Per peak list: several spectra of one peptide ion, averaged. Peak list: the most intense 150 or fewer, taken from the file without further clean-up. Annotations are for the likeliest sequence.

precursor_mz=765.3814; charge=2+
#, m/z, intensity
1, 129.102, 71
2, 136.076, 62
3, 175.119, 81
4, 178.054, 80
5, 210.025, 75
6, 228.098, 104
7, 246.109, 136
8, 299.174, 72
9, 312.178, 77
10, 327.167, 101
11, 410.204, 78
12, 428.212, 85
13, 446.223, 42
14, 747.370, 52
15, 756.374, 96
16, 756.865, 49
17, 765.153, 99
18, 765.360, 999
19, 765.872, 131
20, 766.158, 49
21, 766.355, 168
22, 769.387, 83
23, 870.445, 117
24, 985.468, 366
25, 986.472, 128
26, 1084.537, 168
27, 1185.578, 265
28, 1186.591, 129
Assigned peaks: y1 +R (175.119); y2 +H (312.178); y6 (769.387); y7 +T (870.445); y8 +D (985.468); y9 +V (1084.537); y10 +T (1185.578); b3 +SGT (246.109); b5 +VT (446.223); b3-H2O (228.098); b4-H2O (327.167); b5-H2O (428.212); prec-H2O++ (756.374); prec-NH3++ (756.865); y8 13C (986.472); y10 13C (1186.591)
Top candidate: SGTVTVDTTVQEHR, 99%
PTMs: none
Molecular formula: C62H104N20O25
Calculated monoisotopic mass: 1528.7481 Da

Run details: The sample was obtained from Escherichia coli. Note that fragmentation was by HCD.